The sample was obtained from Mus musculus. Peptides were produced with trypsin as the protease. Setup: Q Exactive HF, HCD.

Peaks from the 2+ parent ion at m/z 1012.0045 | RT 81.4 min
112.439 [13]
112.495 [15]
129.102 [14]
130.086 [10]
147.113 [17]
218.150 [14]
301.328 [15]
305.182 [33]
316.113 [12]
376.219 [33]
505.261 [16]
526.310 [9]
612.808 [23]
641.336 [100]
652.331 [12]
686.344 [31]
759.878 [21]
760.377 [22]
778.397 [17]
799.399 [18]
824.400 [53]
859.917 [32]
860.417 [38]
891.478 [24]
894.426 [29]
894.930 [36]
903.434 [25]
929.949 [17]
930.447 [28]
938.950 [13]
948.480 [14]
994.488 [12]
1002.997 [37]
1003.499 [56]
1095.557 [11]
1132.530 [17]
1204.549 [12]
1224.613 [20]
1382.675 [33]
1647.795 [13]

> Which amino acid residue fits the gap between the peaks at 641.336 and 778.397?
The difference is 137.061, which corresponds to histidine (H), residue mass 137.059.

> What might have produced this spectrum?
GRQLADHLGFEFFEASAK (firm, 99%)

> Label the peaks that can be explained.
  641.336 b6
  1003.499 prec-NH3 2+
  824.400 b14 2+
  860.417 b15 2+ iso1
  1002.997 prec-H2O 2+
  894.930 b16-H2O 2+ iso1
  305.182 y3
  1382.675 y12
  376.219 y4
  859.917 b15 2+
  686.344 b12 2+
  894.426 b16-H2O 2+
  930.447 b17-NH3 2+
  903.434 b16 2+
  891.478 b8
  612.808 b11 2+
  760.377 b13 2+ iso1
  759.878 b13 2+
  1224.613 b11
  799.399 y7
  147.113 y1
  1132.530 y10
  778.397 b7
  929.949 b17-H2O 2+
  505.261 y5
  129.102 y1-H2O
  218.150 y2
  938.950 b17 2+
  1647.795 b14
  652.331 y6
  130.086 y1-NH3
  526.310 b5

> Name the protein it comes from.
Ras-related protein Rab-3A (Rab3a, P63011), residues 150 to 167.

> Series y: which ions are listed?
y1, y2, y3, y4, y5, y6, y7, y10 and y12.

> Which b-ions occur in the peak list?
b5, b6, b7, b8, b11, b12, b13, b14, b15, b16 and b17.

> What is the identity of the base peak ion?
m/z 641.336, ion b6, the first 6 residues (GRQLAD), charge 1+.